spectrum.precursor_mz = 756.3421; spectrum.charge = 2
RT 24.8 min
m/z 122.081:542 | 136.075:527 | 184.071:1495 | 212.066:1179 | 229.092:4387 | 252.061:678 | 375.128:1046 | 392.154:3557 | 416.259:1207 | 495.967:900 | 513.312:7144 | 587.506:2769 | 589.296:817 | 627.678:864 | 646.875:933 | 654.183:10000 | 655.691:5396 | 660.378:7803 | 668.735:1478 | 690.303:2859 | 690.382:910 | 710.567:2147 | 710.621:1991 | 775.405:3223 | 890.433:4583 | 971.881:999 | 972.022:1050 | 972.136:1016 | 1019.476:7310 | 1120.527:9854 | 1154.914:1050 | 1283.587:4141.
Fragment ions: 416.259 (y3 +QIR), 513.312 (y4 +P), 660.378 (y5 +F), 775.405 (y6 +D), 890.433 (y7 +D), 1019.476 (y8 +E), 1120.527 (y9 +T), 1283.587 (y10 +Y), 229.092 (b2 +NN), 392.154 (b3 +Y), 212.066 (b2-17), 375.128 (b3-17), 136.075 (imm(Y))
Interpretation: NNYTEDDFPQIR
Probability: 99%
Modified residues: none; Formula: C65H94N18O24; Monoisotopic mass: 1510.6688 Da; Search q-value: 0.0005

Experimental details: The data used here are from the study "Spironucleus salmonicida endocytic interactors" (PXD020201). Sample species: Spironucleus salmonicida. The study looks at the endocytic system of Giardia lamblia and related metamonads, including clathrin heavy chain (CHC) and light chain across lineages. For Spironucleus salmonicida, HA-tagged CHC interactors were identified by native (non-cross-linked) co-immunoprecipitation, with co-IPs from non-transgenic wild-type parasites as controls. Peptides were produced with trypsin as the protease. Instrument = Orbitrap Fusion Lumos.